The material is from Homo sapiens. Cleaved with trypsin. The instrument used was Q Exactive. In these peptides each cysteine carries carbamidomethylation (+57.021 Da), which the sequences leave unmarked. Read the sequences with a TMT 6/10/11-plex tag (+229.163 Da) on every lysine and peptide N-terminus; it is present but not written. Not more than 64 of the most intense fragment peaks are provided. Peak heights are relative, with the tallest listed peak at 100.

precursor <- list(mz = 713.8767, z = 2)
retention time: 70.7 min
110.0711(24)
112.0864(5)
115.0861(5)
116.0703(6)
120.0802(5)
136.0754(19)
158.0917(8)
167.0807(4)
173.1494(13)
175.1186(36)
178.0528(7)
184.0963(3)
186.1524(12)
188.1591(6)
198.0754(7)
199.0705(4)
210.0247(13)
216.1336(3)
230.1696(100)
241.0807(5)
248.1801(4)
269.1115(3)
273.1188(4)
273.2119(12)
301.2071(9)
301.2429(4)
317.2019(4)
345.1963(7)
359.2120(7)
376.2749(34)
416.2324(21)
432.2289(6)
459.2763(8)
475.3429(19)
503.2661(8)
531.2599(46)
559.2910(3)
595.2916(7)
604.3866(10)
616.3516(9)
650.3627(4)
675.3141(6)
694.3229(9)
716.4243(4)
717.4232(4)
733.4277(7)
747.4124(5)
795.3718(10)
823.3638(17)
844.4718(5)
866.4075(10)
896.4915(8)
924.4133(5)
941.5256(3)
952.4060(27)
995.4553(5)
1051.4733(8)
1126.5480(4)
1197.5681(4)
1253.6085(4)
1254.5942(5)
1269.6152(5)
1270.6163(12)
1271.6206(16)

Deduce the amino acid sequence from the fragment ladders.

A neutral mass of 1425.739 Da follows from the precursor at m/z 713.8767 with charge 2+.

From a start of water plus a proton (19.018), the y ions read from the C-terminal end:
y1 376.2749: +357.2571 = K(+229.16)
y2 475.3429: +99.0680 = V
y3 604.3866: +129.0437 = a mass that would fit E
y4 733.4277: +129.0411 = E
y5 896.4915: +163.0638 = Y
y7 1126.5480: +230.0565 = a mass that would fit D + D
Interval from the last y ion to the full peptide (MH+): 300.20 = A with the terminal +229.16

b series, read from the N-terminus, beginning at a proton (1.007):
b1 301.2071: +300.1998 = A with the terminal +229.16
b2 416.2324: +115.0253 = D
b3 531.2599: +115.0275 = D
b4 694.3229: +163.0630 = Y
b5 823.3638: +129.0409 = E
b6 952.4060: +129.0422 = a mass that would fit E
b7 1051.4733: +99.0673 = V
What remains between the final b ion and the whole peptide (MH+, less water)? 357.26 = K(+229.16)

The steps fix ADDYE<129.0422>VK, where a mass stands for residues that they leave open.

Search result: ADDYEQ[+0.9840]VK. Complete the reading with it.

129.0422: Q[+0.9840], 129.043 by calculation
Calculated mass 1425.739 Da; observed 1425.739 Da.

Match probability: 99%
Fragment assignments:
Imm-Y 136.0754
whole tag 230.1696
a1 273.2119
b1 301.2071
y1 376.2749
b2 416.2324
y2 475.3429
a3 503.2661
b3 531.2599
y3 604.3866
b4 694.3229
y4 733.4277
a5 795.3718
b5 823.3638
y5 896.4915
a6 924.4133
b6 952.4060
b7 1051.4733
y7 1126.5480